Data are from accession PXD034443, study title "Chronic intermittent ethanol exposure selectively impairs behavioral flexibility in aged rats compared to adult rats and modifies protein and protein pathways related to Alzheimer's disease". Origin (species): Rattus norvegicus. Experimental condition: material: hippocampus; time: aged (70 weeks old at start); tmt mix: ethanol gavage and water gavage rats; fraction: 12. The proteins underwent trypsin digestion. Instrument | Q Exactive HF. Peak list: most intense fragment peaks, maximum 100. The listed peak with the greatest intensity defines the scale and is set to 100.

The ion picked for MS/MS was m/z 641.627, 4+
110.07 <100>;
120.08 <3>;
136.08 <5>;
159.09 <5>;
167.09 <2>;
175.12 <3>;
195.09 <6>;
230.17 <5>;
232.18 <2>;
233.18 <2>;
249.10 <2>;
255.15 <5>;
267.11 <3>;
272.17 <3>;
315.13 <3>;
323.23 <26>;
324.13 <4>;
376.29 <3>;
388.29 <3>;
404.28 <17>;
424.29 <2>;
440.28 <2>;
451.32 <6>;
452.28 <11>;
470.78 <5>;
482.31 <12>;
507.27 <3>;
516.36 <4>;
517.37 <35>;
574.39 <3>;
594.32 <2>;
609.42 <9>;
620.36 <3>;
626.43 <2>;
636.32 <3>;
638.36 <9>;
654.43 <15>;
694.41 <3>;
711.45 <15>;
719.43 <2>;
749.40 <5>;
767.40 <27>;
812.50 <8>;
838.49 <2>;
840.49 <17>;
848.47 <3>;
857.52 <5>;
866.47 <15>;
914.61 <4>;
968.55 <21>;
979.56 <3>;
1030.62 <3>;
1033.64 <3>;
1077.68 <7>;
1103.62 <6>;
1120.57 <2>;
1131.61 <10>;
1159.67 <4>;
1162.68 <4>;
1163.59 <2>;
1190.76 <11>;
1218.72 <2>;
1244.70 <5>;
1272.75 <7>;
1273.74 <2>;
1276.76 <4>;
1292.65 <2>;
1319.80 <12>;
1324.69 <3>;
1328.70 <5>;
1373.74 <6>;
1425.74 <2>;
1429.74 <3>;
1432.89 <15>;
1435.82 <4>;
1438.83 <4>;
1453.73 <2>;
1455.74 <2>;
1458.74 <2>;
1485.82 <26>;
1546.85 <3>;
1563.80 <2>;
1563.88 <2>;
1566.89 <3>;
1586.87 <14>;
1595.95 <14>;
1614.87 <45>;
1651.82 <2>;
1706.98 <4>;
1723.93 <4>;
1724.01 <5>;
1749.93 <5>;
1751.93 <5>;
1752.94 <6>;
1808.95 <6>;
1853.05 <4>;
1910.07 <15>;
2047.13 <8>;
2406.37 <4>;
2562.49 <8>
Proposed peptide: [TMTpro]-VLHGEQYLELYK[TMTpro]PLPR
Reliability: 99%
Chemical formula: C108[13C]14H193N25[15N]4O30
Share of listed intensity explained: 52%
Backbone bonds with an ion: 14 of 15
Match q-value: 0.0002
Organism: Rattus norvegicus
Residues the ladder does not order: P13-L14
Labelled peaks: 110.07 -> immonium H | 136.08 -> immonium Y | 167.09 -> int(HG-CO) | 175.12 -> y1 | 195.09 -> int(HG) | 255.15 -> y2-NH3 | 272.17 -> y2 | 315.13 -> int(GEQ) | 324.13 -> int(HGE) | 376.29 -> a1 | 404.28 -> b1 | 482.31 -> y4 | 517.37 -> b2 | 626.43 -> a3 | 654.43 -> b3 | 711.45 -> b4 | 812.50 -> a5 | 840.49 -> b5 | 914.61 -> y5 | 968.55 -> b6 | 1077.68 -> y6 | 1103.62 -> a7 | 1131.61 -> b7 | 1190.76 -> y7 | 1244.70 -> b8 | 1319.80 -> y8 | 1373.74 -> b9 | 1432.89 -> y9 | 1595.95 -> y10 | 1706.98 -> y11-NH3 | 1724.01 -> y11 | 1853.05 -> y12 | 1910.07 -> y13 | 2047.13 -> y14